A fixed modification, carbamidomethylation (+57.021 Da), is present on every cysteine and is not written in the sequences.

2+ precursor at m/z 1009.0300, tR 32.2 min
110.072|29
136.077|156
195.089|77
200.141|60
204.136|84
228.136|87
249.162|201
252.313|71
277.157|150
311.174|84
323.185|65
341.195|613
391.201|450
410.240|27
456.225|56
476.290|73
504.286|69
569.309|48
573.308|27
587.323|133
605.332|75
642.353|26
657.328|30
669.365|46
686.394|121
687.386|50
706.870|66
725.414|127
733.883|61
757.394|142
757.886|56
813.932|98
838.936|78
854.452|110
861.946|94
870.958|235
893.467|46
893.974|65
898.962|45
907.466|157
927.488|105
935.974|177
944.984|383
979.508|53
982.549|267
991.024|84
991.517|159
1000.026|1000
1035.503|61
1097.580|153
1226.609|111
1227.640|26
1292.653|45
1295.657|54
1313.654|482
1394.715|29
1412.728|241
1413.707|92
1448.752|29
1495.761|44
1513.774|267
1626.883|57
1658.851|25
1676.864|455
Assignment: YLNLTVSEDKERLDHGK - 99%
Modified residues: none
Molecular formula: C87H141N25O30
Monoisotopic mass: 2016.0276 Da
Share of listed intensity explained: 85%
Backbone bonds with an ion: 16 of 16
Species: Homo sapiens
Observed mass: 2016.045 Da
Order not shown by the fragments: none
Fragment assignments:
H immonium	110.072
Y immonium	136.077
internal HG	195.089
internal LN-CO	200.141
y2	204.136
internal LN	228.136
a2	249.162
b2	277.157
y3-H2O	323.185
y3	341.195
b3	391.201
y4	456.225
a4	476.290
b4	504.286
y5	569.309
b10-H2O 2+	573.308
b5-H2O	587.323
b5	605.332
y11 2+	657.328
b6-H2O	686.394
b6-NH3	687.386
y12 2+	706.870
y6	725.414
y13 2+	757.394
y14 2+	813.932
b14 2+	838.936
y7	854.452
y15-H2O 2+	861.946
y15 2+	870.958
b15-NH3 2+	898.962
b15 2+	907.466
y16 2+	927.488
b16 2+	935.974
y8	982.549
prec-H2O 2+	1000.026
b9	1035.503
y9	1097.580
y10	1226.609
b11	1292.653
y11-H2O	1295.657
y11	1313.654
y12-H2O	1394.715
y12	1412.728
b12	1448.752
y13-H2O	1495.761
y13	1513.774
y14	1626.883
b14-H2O	1658.851
b14	1676.864

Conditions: The sample was prepared from Homo sapiens. The digest was prepared with trypsin. The spectra were recorded with HCD fragmentation.